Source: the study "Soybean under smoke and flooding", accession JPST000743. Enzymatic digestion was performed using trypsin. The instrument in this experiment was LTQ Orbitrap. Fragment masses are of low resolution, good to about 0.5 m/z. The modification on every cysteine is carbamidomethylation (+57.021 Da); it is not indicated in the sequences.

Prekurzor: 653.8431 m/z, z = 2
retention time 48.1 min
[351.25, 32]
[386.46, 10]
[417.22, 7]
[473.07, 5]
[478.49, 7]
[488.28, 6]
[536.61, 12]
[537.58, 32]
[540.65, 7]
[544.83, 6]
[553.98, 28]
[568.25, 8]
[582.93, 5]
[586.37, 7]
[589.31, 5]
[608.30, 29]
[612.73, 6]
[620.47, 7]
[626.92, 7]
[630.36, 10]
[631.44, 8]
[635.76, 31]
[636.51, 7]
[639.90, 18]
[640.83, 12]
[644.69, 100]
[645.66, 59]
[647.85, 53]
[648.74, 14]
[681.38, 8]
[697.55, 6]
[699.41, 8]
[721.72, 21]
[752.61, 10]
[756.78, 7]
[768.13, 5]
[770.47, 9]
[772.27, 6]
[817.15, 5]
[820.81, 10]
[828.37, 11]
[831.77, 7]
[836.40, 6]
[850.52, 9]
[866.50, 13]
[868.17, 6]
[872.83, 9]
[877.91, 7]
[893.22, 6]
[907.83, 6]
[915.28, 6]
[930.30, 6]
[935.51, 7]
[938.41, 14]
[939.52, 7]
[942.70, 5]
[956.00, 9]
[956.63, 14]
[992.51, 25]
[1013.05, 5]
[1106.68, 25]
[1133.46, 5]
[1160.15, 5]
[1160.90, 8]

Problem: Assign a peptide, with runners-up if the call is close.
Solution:
1. SLNGDVIAWGFK	very strong, 99%

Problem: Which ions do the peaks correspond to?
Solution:
351.25,y3 +GFK
537.58,y4 +W
608.30,y5 +A
721.72,y6 +I
935.51,y8 +DV
992.51,y9 +G
1106.68,y10 +N
553.98,y10 2+
586.37,b6
699.41,b7 +I
770.47,b8 +A
956.63,b9 +W
1160.90,b11 +GF
568.25,b6-H2O
681.38,b7-H2O
752.61,b8-H2O
938.41,b9-H2O
644.69,precursor-H2O 2+

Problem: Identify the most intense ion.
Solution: The peak at m/z 644.69 is the ion precursor-H2O 2+, which here means the whole peptide after loss of water.

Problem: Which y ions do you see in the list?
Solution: y3, y4, y5, y6, y8, y9 and y10.

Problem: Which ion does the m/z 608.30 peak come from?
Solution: mz=608.30; ion=y5; description=the last 5 residues (AWGFK), charge 1+